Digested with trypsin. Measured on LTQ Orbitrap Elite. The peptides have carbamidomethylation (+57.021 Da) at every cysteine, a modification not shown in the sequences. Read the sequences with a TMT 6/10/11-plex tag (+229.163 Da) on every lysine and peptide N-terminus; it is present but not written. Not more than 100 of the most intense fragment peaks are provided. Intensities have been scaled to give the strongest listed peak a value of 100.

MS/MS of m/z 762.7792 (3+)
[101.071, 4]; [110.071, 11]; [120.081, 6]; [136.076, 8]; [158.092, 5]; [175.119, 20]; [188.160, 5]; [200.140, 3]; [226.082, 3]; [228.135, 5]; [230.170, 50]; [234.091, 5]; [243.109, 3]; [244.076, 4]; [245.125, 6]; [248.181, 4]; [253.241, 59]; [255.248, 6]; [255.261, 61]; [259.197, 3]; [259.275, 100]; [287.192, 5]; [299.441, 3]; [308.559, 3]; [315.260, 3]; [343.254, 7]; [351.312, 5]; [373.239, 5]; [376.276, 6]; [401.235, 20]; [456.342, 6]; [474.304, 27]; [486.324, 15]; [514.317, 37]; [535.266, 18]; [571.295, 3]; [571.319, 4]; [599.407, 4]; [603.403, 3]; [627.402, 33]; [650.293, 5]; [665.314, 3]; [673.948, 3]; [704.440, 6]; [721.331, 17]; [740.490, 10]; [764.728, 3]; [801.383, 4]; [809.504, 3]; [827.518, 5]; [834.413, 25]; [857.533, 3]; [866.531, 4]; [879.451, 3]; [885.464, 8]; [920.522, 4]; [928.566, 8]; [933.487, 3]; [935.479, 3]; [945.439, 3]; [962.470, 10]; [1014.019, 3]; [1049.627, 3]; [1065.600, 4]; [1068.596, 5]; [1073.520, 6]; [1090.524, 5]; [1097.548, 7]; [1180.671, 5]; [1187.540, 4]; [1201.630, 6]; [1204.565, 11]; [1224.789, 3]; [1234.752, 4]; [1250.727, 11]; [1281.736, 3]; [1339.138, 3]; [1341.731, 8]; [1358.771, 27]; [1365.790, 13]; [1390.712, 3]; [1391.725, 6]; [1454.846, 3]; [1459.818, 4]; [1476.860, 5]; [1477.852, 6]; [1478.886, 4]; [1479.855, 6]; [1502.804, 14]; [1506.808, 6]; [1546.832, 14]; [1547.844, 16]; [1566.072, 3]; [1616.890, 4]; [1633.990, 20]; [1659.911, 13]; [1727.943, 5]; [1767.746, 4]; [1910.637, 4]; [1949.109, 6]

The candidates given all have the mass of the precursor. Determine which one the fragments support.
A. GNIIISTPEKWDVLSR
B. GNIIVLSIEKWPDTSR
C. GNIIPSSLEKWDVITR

Best fit: A

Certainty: confident, 99%
Peak annotations:
intact tag: 230.17
b(3): 514.32
b(4): 627.40
y(4): 474.30
y(9): 1358.77
b(2): 401.24
y(1): 175.12
y(11) 13C: 1547.84
a(3): 486.32
y(11): 1546.83
b(5): 740.49
PEKWD internal: 885.46
y(9)-NH3: 1341.73
b(7): 928.57
y(2)-NH3: 245.13
a(2): 373.24
b(6): 827.52
b(1): 287.19
y(1)-NH3: 158.09
y(5)-H2O: 571.32
y(10): 1459.82
a(4): 599.41
a(1): 259.20
b(6)-H2O: 809.50
Looks chimeric with: KKAEFDINVLNQQLADMTQR (4+, m/z 763.18): y(4) 535.27, y(5) 650.29, y(6) 721.33, y(7) 834.41, y(8) 962.47, y(9) 1090.52, b(8) 1633.99